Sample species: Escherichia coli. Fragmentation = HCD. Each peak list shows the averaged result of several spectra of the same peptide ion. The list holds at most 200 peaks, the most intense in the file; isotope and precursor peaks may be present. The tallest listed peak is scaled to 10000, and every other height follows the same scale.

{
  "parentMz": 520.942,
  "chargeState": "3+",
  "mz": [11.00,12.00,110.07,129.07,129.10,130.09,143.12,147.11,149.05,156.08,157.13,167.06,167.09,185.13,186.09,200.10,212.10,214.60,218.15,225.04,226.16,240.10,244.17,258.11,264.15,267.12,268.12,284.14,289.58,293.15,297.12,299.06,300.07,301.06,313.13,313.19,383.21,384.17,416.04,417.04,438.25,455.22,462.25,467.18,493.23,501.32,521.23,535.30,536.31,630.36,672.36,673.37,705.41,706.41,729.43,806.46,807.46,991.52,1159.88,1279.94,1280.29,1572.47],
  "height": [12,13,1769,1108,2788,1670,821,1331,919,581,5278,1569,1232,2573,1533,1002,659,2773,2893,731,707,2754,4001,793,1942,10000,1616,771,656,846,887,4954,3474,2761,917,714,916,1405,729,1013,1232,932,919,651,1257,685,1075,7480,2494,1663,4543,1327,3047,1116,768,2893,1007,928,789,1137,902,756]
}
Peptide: LAQQEGQTGLPH[Carbamidomethyl]PK (confidence 0.99)
Calculated monoisotopic mass: 1559.8056 Da
Explained intensity: 38%
Cleavages seen: 9 of 13
From protein: Bifunctional protein PutA (putA, P09546)
Organism: Escherichia coli
Residues the ladder does not order: L1-A2, Q4-E5, G6-Q7, G9-L10
Identified fragments: 110.07: immonium H | 129.10: y1-H2O | 130.09: y1-NH3 | 147.11: y1 | 157.13: a2 | 185.13: b2 | 226.16: y2-H2O | 244.17: y2 | 313.19: b3 | 438.25: y3 | 462.25: int. GLPH[Carbamidomethyl] | 535.30: y4 | 536.31: y4 13C | 705.41: y6 | 706.41: y6 13C | 806.46: y7 | 807.46: y7 13C | 991.52: y9